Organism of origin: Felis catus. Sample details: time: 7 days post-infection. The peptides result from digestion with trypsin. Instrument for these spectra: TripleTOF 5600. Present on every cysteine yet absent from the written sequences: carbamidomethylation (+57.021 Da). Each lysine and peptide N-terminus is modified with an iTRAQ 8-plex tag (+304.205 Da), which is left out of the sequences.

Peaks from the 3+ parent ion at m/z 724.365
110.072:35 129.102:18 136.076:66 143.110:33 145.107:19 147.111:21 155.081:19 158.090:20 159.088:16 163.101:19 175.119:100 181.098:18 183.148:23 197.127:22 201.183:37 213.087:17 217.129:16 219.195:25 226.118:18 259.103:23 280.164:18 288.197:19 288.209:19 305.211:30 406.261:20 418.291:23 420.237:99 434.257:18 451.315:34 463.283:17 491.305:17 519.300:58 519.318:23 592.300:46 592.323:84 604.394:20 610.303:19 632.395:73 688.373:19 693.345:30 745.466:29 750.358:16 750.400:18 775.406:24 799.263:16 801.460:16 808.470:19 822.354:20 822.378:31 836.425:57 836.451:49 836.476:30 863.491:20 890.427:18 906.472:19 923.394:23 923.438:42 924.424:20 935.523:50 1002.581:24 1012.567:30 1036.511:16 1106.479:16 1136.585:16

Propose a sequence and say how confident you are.
TGEPFVAELTEENFQR
ID confidence: 99%

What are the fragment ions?
158.090: y1-NH3, 175.119: y1, 406.261: b1, 463.283: b2, 592.323: b3, 693.345: y5, 822.378: y6, 836.451: b5, 923.438: y7, 935.523: b6, 1036.511: y8

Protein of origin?
ELKS/RAB6-interacting/CAST family member 1 (ERC1, A0ABI7XQU5), residues 254 to 269.

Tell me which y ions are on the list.
y1, y5, y6, y7 and y8.

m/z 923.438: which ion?
m/z 923.438 corresponds to y7, i.e. the last 7 residues (TEENFQR), charge 1+.